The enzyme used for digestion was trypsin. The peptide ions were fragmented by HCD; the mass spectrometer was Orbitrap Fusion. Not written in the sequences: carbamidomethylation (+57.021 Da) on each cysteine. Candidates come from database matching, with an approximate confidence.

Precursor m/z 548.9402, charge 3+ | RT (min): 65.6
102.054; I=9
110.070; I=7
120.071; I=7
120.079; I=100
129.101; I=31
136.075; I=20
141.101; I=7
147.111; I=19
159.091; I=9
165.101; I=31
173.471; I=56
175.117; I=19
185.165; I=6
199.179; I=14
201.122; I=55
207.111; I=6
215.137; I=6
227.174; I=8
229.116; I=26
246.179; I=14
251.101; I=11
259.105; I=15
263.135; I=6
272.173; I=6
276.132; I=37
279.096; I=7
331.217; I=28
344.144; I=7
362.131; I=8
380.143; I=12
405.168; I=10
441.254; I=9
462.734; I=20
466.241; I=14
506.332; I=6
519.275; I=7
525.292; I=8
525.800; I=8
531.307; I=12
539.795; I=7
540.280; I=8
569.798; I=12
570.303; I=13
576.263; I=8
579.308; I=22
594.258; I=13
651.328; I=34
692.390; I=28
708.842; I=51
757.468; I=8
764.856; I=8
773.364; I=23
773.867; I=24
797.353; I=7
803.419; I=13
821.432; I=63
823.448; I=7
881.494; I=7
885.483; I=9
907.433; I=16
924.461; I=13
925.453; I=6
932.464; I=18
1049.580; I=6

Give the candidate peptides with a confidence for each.
VEDYTLPAYFDRR [very strong]

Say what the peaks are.
102.054 → E immonium
120.079 → F immonium
136.075 → Y immonium
175.117 → y1
201.122 → a2
229.116 → b2
331.217 → y2
344.144 → b3
362.131 → int. DYT-H2O
380.143 → int. DYT
462.734 → y7^2+
519.275 → y8^2+
569.798 → y9^2+
570.303 → y9^2+ isotope
651.328 → y10^2+
708.842 → y11^2+
764.856 → y12-NH3^2+
773.364 → y12^2+
773.867 → y12^2+ isotope
907.433 → y7-NH3
924.461 → y7

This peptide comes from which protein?
Cytochrome c oxidase subunit 4 (ROHU_011334, A0A498LTU8), residues 30 to 42.

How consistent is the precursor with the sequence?
Computed m/z 548.9387, giving +2.7 ppm error.

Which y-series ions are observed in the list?
y1, y2, y7, y8, y9, y10, y11 and y12.

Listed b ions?
b2 and b3.